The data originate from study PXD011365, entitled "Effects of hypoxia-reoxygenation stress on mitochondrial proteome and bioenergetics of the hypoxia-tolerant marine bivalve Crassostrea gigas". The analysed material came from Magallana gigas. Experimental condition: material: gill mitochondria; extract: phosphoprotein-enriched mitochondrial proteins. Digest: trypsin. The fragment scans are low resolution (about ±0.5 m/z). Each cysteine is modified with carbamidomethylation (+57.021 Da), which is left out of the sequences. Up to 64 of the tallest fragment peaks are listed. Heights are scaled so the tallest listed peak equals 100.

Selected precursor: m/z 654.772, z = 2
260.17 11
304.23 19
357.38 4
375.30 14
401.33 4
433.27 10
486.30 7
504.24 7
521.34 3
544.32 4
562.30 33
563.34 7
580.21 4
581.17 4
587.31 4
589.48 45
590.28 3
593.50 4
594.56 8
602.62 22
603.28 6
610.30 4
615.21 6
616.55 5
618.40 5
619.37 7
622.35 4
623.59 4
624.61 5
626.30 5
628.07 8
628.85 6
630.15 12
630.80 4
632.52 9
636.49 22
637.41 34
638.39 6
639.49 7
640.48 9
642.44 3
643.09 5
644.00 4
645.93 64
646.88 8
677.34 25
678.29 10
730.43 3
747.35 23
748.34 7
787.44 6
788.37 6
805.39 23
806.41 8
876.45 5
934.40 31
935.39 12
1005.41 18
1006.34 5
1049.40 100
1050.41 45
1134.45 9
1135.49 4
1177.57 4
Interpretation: MKDEQDEEER [high]
Theoretical neutral mass: 1307.5300 Da
Matched intensity: 70%
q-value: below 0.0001
Observed mass: 1307.529 Da
Order taken from the database: none
Fragment annotation: 260.17 (b2); 304.23 (y2); 375.30 (b3); 433.27 (y3); 486.30 (b4-18); 504.24 (b4); 544.32 (y4-18); 562.30 (y4); 563.34 (y4 isotope); 589.48 (y9(2+)); 615.21 (b5-17); 645.93 (precursor-18(2+)); 677.34 (y5); 678.29 (y5 isotope); 747.35 (b6); 748.34 (b6 isotope); 787.44 (y6-18); 788.37 (y6-17); 805.39 (y6); 806.41 (y6 isotope); 876.45 (b7); 934.40 (y7); 935.39 (y7 isotope); 1005.41 (b8); 1006.34 (b8 isotope); 1049.40 (y8); 1050.41 (y8 isotope); 1134.45 (b9); 1135.49 (b9 isotope); 1177.57 (y9)